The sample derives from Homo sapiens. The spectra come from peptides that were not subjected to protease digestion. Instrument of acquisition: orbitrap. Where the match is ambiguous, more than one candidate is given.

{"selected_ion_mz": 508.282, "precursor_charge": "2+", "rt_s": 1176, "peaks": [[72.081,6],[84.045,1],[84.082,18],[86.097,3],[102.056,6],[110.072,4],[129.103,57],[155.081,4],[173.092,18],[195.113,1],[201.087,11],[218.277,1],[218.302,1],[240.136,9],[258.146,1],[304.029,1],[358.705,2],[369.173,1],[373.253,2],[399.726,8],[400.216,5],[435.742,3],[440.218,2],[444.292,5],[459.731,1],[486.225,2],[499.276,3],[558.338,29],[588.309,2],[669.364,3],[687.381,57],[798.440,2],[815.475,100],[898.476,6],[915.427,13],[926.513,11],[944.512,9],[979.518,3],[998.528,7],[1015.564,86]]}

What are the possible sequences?
AEKENARVV
Chance of being right: 99%
Alternatives: none close

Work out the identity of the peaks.
V immonium at 72.081; E-H2O immonium at 84.045; K-NH3 immonium at 84.082; E immonium at 102.056; a2 at 173.092; b2 at 201.087; EK-H2O internal at 240.136; EK internal at 258.146; y3 at 373.253; y7-NH3²⁺ at 399.726; b4-H2O at 440.218; y4 at 444.292; prec-H2O²⁺ at 499.276; y5 at 558.338; y6-H2O at 669.364; y6 at 687.381; y7-NH3 at 798.440; y7 at 815.475; b8 at 898.476; y8-H2O at 926.513; y8 at 944.512

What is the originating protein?
Glucose 1,6-bisphosphate synthase (PGM2L1, Q6PCE3), residues 320 to 328.

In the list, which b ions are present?
b2 and b8.

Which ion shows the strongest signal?
That's y7 at m/z 815.475, in other words the last 7 residues (KENARVV), charge 1+.

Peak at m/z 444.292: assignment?
m/z 444.292 corresponds to y4, i.e. the last 4 residues (ARVV), charge 1+.